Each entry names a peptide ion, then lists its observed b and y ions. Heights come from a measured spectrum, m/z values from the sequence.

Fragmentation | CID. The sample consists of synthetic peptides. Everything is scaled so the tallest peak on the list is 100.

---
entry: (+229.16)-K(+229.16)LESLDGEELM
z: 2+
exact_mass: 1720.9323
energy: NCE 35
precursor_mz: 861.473
mz_values: [515.339,572.853,587.428,601.363,665.885,693.276,700.512,730.406,786.948,806.360,829.555,893.392,916.587,1029.671,1144.698,1201.719,1330.762,1459.804]
intensity_values: [8,100,6,6,17,3,4,56,60,7,61,1,6,11,7,2,2,1]
assignment: ["b5++","b6++","b1","b7++","b8++","y6","b2","b9++","b10++","y7","b3","y8","b4","b5","b6","b7","b8","b9"]

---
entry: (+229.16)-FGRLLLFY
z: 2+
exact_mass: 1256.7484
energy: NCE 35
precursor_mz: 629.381
mz_values: [182.081,329.150,352.226,377.239,408.768,434.260,465.310,538.845,590.361,703.445,816.529,881.524,929.613,1076.682]
intensity_values: [4,35,10,10,48,6,69,100,12,4,15,21,37,10]
assignment: ["y1","y2","b4++","b1","b5++","b2","b6++","b7++","b3","b4","b5","y7","b6","b7"]

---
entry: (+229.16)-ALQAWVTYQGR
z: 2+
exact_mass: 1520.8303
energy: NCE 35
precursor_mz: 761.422
mz_values: [232.140,301.207,360.199,414.291,490.751,523.262,542.350,554.780,611.322,613.387,624.310,723.378,799.466,898.535,909.458,980.495,999.582,1108.553,1162.646,1221.637,1290.704,1347.726]
intensity_values: [2,61,6,58,4,21,98,1,2,99,50,55,84,79,88,100,50,82,7,70,10,17]
assignment: ["y2","b1","y3","b2","y8++","y4","b3","y9++","y10++","b4","y5","y6","b5","b6","y7","y8","b7","y9","b8","y10","b9","b10"]

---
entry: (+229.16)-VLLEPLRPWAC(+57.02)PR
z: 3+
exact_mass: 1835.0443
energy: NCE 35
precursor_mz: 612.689
mz_values: [272.172,329.239,393.689,432.202,442.323,471.740,503.239,525.847,555.407,576.808,641.330,667.413,684.449,689.319,697.872,702.932,754.414,782.947,786.372,831.474,894.586]
intensity_values: [1,5,4,1,7,1,3,21,9,100,1,2,46,5,5,7,9,8,29,4,2]
assignment: ["y2","b1","y6++","y3","b2","y7++","y4","b7++","b3","y9++","y10++","b9++","b4","y5","y11++","b10++","y12++","b11++","y6","b12++","b6"]

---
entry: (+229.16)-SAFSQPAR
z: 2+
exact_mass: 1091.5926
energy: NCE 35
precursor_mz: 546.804
mz_values: [175.119,246.156,317.202,343.209,353.188,388.239,471.267,535.308,558.299,622.340,705.368,750.398,776.405,847.451,918.488]
intensity_values: [22,1,15,15,1,15,7,26,11,18,23,100,26,5,40]
assignment: ["y1","y2","b1","y3","y6++","b2","y4","b3","y5","b4","y6","b5","y7","b6","b7"]

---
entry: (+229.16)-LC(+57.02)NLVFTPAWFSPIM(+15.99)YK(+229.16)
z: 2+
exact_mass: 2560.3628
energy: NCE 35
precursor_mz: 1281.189
mz_values: [376.276,503.285,539.339,617.328,686.374,730.412,742.894,799.459,829.480,866.952,896.511,916.486,973.028,976.549,983.543,1030.050,1077.596,1110.065,1130.612,1174.649,1245.686,1316.691,1387.728,1431.766,1484.781,1578.834,1585.829,1665.866,1732.897,1831.965,1876.003,1945.049]
intensity_values: [4,5,7,17,6,35,6,3,61,2,17,3,1,52,19,2,100,3,19,3,16,10,5,15,82,20,29,21,33,13,7,5]
assignment: ["y1","b2","y2","b3","y3","b4","y10++","y4","b5","y12++","y5","y13++","y14++","b6","y6","y15++","b7","y16++","y7","b8","b9","y8","y9","b10","y10","b11","y11","b12","y12","y13","b14","y14"]

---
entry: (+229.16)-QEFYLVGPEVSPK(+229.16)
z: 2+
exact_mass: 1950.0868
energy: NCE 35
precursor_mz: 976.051
mz_values: [358.229,376.276,473.328,487.271,560.361,634.340,659.429,788.472,797.403,885.524,910.487,942.546,1009.556,1041.614,1066.577,1154.698,1292.672,1317.762,1391.741,1464.830,1478.773,1593.873]
intensity_values: [6,13,46,15,23,20,14,4,41,31,79,100,84,34,36,18,10,12,15,8,15,4]
assignment: ["b1","y1","y2","b2","y3","b3","y4","y5","b4","y6","b5","y7","b6","y8","b7","y9","b9","y10","b10","y11","b11","y12"]

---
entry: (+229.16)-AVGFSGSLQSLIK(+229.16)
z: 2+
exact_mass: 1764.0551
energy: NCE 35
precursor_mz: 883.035
mz_values: [301.207,376.276,400.276,457.297,465.813,489.360,602.444,604.366,683.401,689.476,691.398,732.935,748.419,817.534,835.451,930.619,948.535,1017.651,1074.672,1076.594,1161.704,1163.626,1276.710,1308.772,1365.794,1389.794,1464.862]
intensity_values: [43,100,50,49,4,60,34,56,2,74,54,6,24,61,52,42,42,25,68,64,78,41,47,26,96,78,49]
assignment: ["b1","y1","b2","b3","y6++","y2","y3","b4","y11++","y4","b5","y12++","b6","y5","b7","y6","b8","y7","y8","b9","y9","b10","b11","y10","y11","b12","y12"]

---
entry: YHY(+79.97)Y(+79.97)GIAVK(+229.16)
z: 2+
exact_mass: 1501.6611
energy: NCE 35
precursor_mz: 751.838
mz_values: [301.130,358.747,376.276,475.344,544.159,546.381,601.777,659.465,670.306,716.487,787.189,844.210,957.294,959.516,1028.331,1127.400,1202.546]
intensity_values: [45,3,100,48,36,95,3,21,59,48,24,16,63,40,40,75,71]
assignment: ["b2","y5++","y1","y2","b3","y3","y7++","y4","y8++","y5","b4","b5","b6","y6","b7","b8","y7"]

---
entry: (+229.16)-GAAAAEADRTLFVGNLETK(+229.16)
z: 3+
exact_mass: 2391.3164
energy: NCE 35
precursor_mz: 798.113
mz_values: [287.192,358.229,360.229,376.276,417.250,429.266,477.323,495.295,500.303,521.778,568.829,571.340,572.301,606.366,625.371,628.843,675.895,700.383,702.378,719.450,751.912,753.946,771.420,780.423,811.459,833.493,837.444,846.978,886.447,890.514,893.986,911.499,947.018,958.507,982.536,989.583,1009.031,1018.055,1042.548,1053.573,1136.651,1249.735,1256.680,1350.783,1403.748,1502.816]
intensity_values: [4,10,1,33,2,8,27,1,10,5,4,11,8,23,2,7,7,21,23,12,14,100,17,37,1,5,19,47,43,33,12,7,13,46,14,10,9,10,2,4,10,4,2,7,2,2]
assignment: ["b1","b2","y4++","y1","y5++","b3","y2","y7++","b4","b9++","y8++","b5","b10++","y3","y9++","b11++","y10++","b6","b12++","y4","b13++","y11++","b7","b14++","y12++","y5","b15++","y13++","b8","y6","b16++","y14++","y15++","b17++","y16++","y7","b18++","y17++","b9","y18++","y8","y9","b11","y10","b12","b13"]